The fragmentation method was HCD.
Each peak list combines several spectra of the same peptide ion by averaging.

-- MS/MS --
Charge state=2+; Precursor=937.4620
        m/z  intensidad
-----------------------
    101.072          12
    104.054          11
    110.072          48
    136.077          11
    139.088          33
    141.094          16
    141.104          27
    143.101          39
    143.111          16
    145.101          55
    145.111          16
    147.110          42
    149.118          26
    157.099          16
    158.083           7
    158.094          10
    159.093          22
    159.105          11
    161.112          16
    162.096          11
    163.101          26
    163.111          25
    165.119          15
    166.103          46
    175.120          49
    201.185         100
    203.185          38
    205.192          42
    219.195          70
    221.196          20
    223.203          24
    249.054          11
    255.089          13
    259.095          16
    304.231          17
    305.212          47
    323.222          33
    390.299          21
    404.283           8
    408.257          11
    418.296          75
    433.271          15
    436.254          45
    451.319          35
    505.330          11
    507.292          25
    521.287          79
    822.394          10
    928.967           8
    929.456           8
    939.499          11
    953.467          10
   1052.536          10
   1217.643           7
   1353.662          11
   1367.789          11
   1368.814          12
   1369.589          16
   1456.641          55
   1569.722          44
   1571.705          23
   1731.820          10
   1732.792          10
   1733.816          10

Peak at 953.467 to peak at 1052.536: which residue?
Between the peaks lies a gap of 99.069, matching valine (V), for which the residue mass is 99.068.

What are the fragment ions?
- 101.072: Imm-Q
- 158.094: y1-NH3
- 159.093: Imm-W
- 175.120: y1
- 305.212: cleaved tag
- 390.299: a1
- 418.296: b1
- 505.330: b2
- 521.287: y4
- 822.394: y6
- 928.967: prec-NH3++
- 929.456: prec-NH3++ iso1
- 953.467: b6
- 1052.536: b7
- 1353.662: b9
- 1369.589: y11
- 1456.641: y12

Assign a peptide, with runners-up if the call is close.
1) [iTRAQ8plex]-ISSC[Carbamidomethyl]SNVWDFQAR, 0.99

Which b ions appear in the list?
b1, b2, b6, b7 and b9.

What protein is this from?
Serine--tRNA ligase (serS, P0A8L1), residues 356 to 368.

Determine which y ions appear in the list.
y1, y4, y6, y11 and y12.